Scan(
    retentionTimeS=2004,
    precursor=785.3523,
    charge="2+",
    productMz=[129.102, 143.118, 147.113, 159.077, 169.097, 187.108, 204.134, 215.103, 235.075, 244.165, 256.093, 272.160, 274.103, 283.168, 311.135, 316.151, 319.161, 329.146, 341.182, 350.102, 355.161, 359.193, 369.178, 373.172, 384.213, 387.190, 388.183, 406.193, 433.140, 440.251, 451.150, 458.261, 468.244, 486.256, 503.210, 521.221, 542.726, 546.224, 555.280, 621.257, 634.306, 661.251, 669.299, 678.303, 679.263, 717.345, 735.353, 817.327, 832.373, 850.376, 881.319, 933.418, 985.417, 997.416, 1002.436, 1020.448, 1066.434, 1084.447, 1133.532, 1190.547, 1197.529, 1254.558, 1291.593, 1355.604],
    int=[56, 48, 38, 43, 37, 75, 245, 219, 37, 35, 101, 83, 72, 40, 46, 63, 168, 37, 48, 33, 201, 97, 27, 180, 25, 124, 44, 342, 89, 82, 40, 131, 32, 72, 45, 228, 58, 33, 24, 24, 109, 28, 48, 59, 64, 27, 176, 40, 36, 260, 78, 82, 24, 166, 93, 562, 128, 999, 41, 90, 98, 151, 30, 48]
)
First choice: VDTGISM[Oxidation]DTLDSN[Deamidated]GK [confident, 99%]
Precursor error: +1.6 ppm | Bonds covered: 13 of 14 | Protein match: GB1/RHD3-type G domain-containing protein (SEY1, A0A8S8ZF01) | Species: Sordaria macrospora | Neutral mass: 1568.690 Da | Order not shown by the fragments: V1-D2
Fragment ions: 1084.447 -> y10+ | 1020.448 -> y10-CH4SO+ | 406.193 -> y4+ | 850.376 -> y8+ | 204.134 -> y2+ | 521.221 -> y5+ | 215.103 -> b2+ | 355.161 -> b4-H2O+ | 373.172 -> b4+ | 735.353 -> y7+ | 319.161 -> y3+ | 997.416 -> y9+ | 1254.558 -> y12+ | 458.261 -> a5+ | 1066.434 -> y10-H2O+ | 387.190 -> int. DTGI | 634.306 -> y6+ | 256.093 -> int. DTG-H2O | 1197.529 -> y11+ | 359.193 -> int. TGIS | 1190.547 -> y12-CH4SO+ | 272.160 -> int. TGI | 933.418 -> y9-CH4SO+ | 187.108 -> a2+ | 274.103 -> int. DTG | 486.256 -> b5+ | 316.151 -> b3+ | 678.303 -> y13++ | 542.726 -> y10++ | 129.102 -> y1-H2O+ | 669.299 -> y13-H2O++ | 1355.604 -> y13+ | 503.210 -> y5-H2O+ | 388.183 -> y4-H2O+ | 159.077 -> int. TG | 1133.532 -> y11-CH4SO+ | 451.150 -> int. SM[Oxidation]DT | 147.113 -> y1+ | 235.075 -> int. SM[Oxidation] | 832.373 -> y8-H2O+ | 350.102 -> int. SM[Oxidation]D | 468.244 -> b5-H2O+ | 717.345 -> y7-H2O+ | 555.280 -> b6-H2O+

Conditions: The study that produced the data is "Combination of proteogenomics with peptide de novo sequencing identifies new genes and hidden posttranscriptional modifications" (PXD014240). This one is from Sordaria macrospora. Protein cleavage by trypsin.